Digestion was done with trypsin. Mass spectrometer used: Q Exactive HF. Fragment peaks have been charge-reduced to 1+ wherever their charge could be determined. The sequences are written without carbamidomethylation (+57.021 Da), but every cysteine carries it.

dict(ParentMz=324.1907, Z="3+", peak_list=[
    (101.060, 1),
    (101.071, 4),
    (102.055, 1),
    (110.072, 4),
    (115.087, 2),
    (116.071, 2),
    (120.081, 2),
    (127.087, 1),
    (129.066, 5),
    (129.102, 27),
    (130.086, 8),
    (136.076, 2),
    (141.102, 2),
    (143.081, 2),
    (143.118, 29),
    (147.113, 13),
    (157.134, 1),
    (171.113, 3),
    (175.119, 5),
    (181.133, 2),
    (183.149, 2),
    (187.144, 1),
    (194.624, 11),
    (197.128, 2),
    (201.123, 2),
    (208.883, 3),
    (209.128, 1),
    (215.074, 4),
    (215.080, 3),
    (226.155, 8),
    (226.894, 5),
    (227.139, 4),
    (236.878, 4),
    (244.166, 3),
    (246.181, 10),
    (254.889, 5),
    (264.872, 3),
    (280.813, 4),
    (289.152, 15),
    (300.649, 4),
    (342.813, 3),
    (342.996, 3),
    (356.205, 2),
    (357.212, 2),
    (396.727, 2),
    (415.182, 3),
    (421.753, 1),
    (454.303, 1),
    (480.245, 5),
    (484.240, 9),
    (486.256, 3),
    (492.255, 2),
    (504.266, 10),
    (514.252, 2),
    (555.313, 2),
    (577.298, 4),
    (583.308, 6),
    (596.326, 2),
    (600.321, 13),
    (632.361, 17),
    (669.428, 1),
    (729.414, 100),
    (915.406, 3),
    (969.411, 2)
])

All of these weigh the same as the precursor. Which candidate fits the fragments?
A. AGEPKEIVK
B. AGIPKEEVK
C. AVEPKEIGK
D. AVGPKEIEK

Option: B; peptide: AGIPKEEVK. b and y ions matched: 4 for A, 7 for B, 2 for C and 2 for D.

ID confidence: near certain, 99%
Annotated peaks: 147.113 = y1, 246.181 = y2, 504.266 = y4, 632.361 = y5, 729.414 = y6, 421.753 = y7^2, 129.066 = b2, 129.102 = y1-H2O, 130.086 = y1-NH3, 357.212 = y3-H2O, 486.256 = y4-H2O, 356.205 = y6-H2O^2, 101.071 = a2, 143.118 = int. GI-CO, 171.113 = int. GI, 226.155 = int. PK, 484.240 = int. PKEE, 583.308 = int. PKEEV, 102.055 = immonium E